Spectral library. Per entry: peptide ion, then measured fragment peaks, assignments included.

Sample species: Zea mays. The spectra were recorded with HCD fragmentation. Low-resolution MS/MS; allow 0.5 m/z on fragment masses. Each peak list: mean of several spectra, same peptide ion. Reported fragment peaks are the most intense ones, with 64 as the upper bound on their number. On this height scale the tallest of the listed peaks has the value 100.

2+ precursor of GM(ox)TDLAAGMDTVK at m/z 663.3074
129.4 -> 25; 130.1 -> 11 "y(1)-NH3"; 136.0 -> 20
141.2 -> 23; 147.1 -> 27 "y(1)"; 157.2 -> 9
171.2 -> 10; 188.1 -> 28; 205.1 -> 47 "b(2)"
242.2 -> 18; 246.2 -> 11 "y(2)"; 258.2 -> 11
288.1 -> 10 "b(3)-H2O"; 306.2 -> 12 "b(3)"; 312.3 -> 9
347.2 -> 19 "y(3)"; 375.2 -> 11; 403.3 -> 19 "b(4)-H2O"
421.3 -> 14 "b(4)"; 462.4 -> 20 "y(4)"; 463.2 -> 9
470.4 -> 9; 476.3 -> 11; 488.3 -> 10
490.5 -> 29; 491.3 -> 9; 499.6 -> 11
500.4 -> 14; 516.3 -> 26 "b(5)-H2O"; 517.4 -> 19
557.3 -> 11; 593.4 -> 10 "y(5)"; 650.4 -> 53 "y(6)"
651.4 -> 17 "y(6) iso1"; 679.4 -> 13; 685.6 -> 10
693.7 -> 39; 694.5 -> 23; 721.4 -> 79 "y(7)"
722.5 -> 20 "y(7) iso1"; 750.6 -> 10; 785.8 -> 18
786.6 -> 10; 792.5 -> 100 "y(8)"; 793.5 -> 26 "y(8) iso1"
794.4 -> 28; 795.5 -> 17; 805.5 -> 25
806.6 -> 10; 835.6 -> 14; 905.6 -> 44 "y(9)"
906.5 -> 17 "y(9) iso1"; 908.5 -> 13; 909.5 -> 9
951.5 -> 11 "a(10)"; 952.5 -> 10; 979.5 -> 19 "b(10)"
980.5 -> 18; 998.5 -> 11; 999.6 -> 12
1020.6 -> 33 "y(10)"; 1021.6 -> 11 "y(10) iso1"; 1121.6 -> 46 "y(11)"
1122.6 -> 17 "y(11) iso1"
Confidence in the match: almost certain, 99%

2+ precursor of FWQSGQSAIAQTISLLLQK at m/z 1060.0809
120.1 -> 77; 129.1 -> 38 "y(1)-H2O"; 147.2 -> 32 "y(1)"
157.1 -> 30; 159.1 -> 50 "Imm-W"; 175.1 -> 82
183.1 -> 49; 187.1 -> 36; 199.1 -> 41
201.1 -> 30; 211.1 -> 41; 227.1 -> 65
228.2 -> 41; 245.1 -> 27; 258.0 -> 26 "y(2)-NH3"
272.1 -> 27; 277.1 -> 28; 285.1 -> 31
300.2 -> 26; 306.2 -> 36 "a(2)"; 310.2 -> 28
315.1 -> 32; 334.1 -> 60 "b(2)"; 340.1 -> 84
343.2 -> 26; 348.1 -> 28; 355.1 -> 26
374.1 -> 28; 385.1 -> 29; 388.2 -> 32 "y(3)"
442.2 -> 28; 456.2 -> 32; 462.1 -> 42 "b(3)"
471.2 -> 37; 487.2 -> 62; 488.3 -> 30
501.3 -> 45 "y(4)"; 502.3 -> 28; 531.3 -> 27 "b(4)-H2O"
532.2 -> 33 "b(4)-NH3"; 558.3 -> 31 "y(10)^2"; 586.2 -> 44
603.3 -> 58; 674.4 -> 29; 696.0 -> 44
701.4 -> 48 "y(6)"; 716.3 -> 43 "b(6)-H2O"; 729.4 -> 27
815.5 -> 33; 816.4 -> 29; 929.6 -> 100
930.7 -> 40; 1043.6 -> 37 "y(9)"; 1114.6 -> 72 "y(10)"
1227.8 -> 41 "y(11)"; 1241.6 -> 29; 1298.8 -> 27 "y(12)"
1385.8 -> 26 "y(13)"; 1390.8 -> 62; 1391.7 -> 41
1548.9 -> 27; 1549.9 -> 31; 1658.0 -> 26 "y(16)"
1859.0 -> 27
Confidence in the match: almost certain, 99%

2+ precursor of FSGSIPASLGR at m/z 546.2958
129.4 -> 2; 133.6 -> 2; 136.1 -> 3
137.1 -> 3; 138.0 -> 2; 159.1 -> 4
162.1 -> 4; 169.2 -> 2; 175.1 -> 6 "y(1)"
185.2 -> 3; 187.2 -> 2; 207.2 -> 12 "a(2)"
214.1 -> 3; 215.2 -> 2; 217.2 -> 3 "b(2)-H2O"
232.1 -> 4 "y(2)"; 233.3 -> 2; 235.1 -> 9 "b(2)"
240.2 -> 2; 243.1 -> 2; 256.2 -> 2
274.2 -> 5 "b(3)-H2O"; 299.2 -> 2; 300.8 -> 5 "y(6)^2"
303.2 -> 2; 317.2 -> 2; 327.2 -> 4
334.2 -> 3; 343.2 -> 2; 345.2 -> 3 "y(3)"
351.2 -> 4 "a(4)"; 361.2 -> 15 "b(4)-H2O"; 362.2 -> 2 "b(4)-H2O iso1"
379.2 -> 5 "b(4)"; 429.3 -> 2; 432.4 -> 3 "y(4)"
446.4 -> 5; 447.4 -> 3; 453.3 -> 2
456.3 -> 2; 464.3 -> 5; 474.3 -> 3 "b(5)-H2O"
503.4 -> 4 "y(5)"; 582.4 -> 2 "y(6)-H2O"; 583.4 -> 4 "y(6)-NH3"
600.5 -> 100 "y(6)"; 601.4 -> 19 "y(6) iso1"; 602.4 -> 2
637.4 -> 3; 638.4 -> 2; 701.4 -> 3
702.5 -> 2; 713.5 -> 8 "y(7)"; 714.5 -> 2 "y(7) iso1"
784.5 -> 5; 785.5 -> 3; 800.6 -> 4 "y(8)"
848.5 -> 2; 849.4 -> 2; 857.6 -> 22 "y(9)"
858.5 -> 6 "y(9) iso1"; 879.5 -> 2; 944.6 -> 10 "y(10)"
945.6 -> 3 "y(10) iso1"
Confidence in the match: almost certain, 99%